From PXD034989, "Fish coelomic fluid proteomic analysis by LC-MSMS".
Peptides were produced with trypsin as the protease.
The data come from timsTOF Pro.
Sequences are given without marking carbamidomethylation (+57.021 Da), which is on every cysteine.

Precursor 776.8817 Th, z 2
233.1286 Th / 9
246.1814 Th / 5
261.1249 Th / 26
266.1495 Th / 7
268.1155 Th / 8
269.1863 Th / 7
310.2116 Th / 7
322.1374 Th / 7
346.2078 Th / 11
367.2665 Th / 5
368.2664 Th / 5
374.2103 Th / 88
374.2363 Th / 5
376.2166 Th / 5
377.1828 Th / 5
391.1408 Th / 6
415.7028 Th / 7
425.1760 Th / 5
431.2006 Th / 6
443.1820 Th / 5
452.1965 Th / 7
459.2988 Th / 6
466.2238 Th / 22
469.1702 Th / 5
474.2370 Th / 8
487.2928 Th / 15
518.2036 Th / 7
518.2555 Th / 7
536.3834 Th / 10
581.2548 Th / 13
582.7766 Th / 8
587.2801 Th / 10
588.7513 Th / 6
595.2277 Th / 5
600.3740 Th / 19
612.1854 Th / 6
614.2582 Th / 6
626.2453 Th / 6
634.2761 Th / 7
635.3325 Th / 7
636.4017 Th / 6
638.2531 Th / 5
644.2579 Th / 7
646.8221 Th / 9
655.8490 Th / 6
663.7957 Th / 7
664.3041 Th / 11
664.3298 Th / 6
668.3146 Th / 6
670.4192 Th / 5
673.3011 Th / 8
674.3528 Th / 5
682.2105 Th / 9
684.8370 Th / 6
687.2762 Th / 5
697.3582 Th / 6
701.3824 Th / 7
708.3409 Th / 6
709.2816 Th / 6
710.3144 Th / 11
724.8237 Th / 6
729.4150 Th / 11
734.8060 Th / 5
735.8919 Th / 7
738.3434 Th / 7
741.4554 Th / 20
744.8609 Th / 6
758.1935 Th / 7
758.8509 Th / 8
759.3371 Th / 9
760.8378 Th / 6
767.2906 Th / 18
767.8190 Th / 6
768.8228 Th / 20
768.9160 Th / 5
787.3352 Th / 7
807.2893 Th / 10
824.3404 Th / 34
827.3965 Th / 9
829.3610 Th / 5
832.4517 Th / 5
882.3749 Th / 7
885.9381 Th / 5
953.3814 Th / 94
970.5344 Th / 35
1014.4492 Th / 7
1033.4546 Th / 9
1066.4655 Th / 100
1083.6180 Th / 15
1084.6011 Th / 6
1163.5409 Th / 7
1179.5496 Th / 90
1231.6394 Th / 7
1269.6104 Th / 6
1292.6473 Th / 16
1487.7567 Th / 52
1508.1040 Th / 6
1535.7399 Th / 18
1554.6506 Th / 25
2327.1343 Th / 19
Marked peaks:
466.22 y4
581.25 y5 +D
824.34 y7 +DQ
953.38 y8 +E
1066.47 y9 +I
1179.55 y10 +I
1292.65 y11 +I
646.82 y11 2+
261.12 b2 +M(+15.99)I
374.21 b3 +I
487.29 b4 +I
600.37 b5 +I
729.42 b6 +E
310.21 b3-CH4SO
233.13 a2
459.30 a4
Possible identities:
* M(+15.99)IIIIEDQDGFDK (confidence 0.99)
Modifications: oxidation on M1
Molecular formula: C68H109N15O24S
Error: -0.1 ppm
Cleavages seen: 7 of 12
Observed mass: 1551.749 Da